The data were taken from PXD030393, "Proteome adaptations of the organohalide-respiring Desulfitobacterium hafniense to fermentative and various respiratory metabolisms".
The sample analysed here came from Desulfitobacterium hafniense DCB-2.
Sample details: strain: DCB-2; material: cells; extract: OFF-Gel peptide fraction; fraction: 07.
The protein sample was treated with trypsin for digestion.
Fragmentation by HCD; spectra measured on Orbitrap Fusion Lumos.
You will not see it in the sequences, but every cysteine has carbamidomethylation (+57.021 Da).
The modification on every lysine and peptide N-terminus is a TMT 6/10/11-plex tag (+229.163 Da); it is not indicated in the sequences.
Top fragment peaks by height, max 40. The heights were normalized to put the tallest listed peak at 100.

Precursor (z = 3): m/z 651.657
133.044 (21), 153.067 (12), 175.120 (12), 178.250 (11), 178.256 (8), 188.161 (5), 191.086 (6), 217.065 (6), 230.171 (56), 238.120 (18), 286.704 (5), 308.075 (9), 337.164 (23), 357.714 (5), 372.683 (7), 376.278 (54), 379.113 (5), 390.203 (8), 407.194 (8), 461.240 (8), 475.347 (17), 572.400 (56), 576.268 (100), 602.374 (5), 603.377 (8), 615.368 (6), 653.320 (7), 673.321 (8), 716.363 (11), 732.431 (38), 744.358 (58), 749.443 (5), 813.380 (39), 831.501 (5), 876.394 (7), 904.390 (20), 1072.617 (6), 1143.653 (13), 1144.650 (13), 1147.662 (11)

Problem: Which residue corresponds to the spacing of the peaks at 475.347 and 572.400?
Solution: The gap amounts to 97.053; the matching residue is proline (P) at residue mass 97.053.

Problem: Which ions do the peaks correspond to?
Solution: 376.278 [y1 +K] | 475.347 [y2 +V] | 572.400 [y3 +P] | 286.704 [y3 2+] | 732.431 [y4 +C] | 831.501 [y5 +V] | 390.203 [b1 +C] | 461.240 [b2 +A] | 576.268 [b3 +D] | 673.321 [b4 +P] | 744.358 [b5 +A] | 904.390 [b6 +C] | 716.363 [a5] | 876.394 [a6] | 308.075 [int(CM(ox))] | 379.113 [int(ACM(ox))] | 133.044 [immonium C(cam)] | 230.171 [whole tag]

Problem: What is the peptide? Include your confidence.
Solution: CADPACM(ox)AVCPVK (confidence 99%)

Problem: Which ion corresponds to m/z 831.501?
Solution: mz=831.501; ion=y5; description=the last 5 residues (VCPVK), charge 1+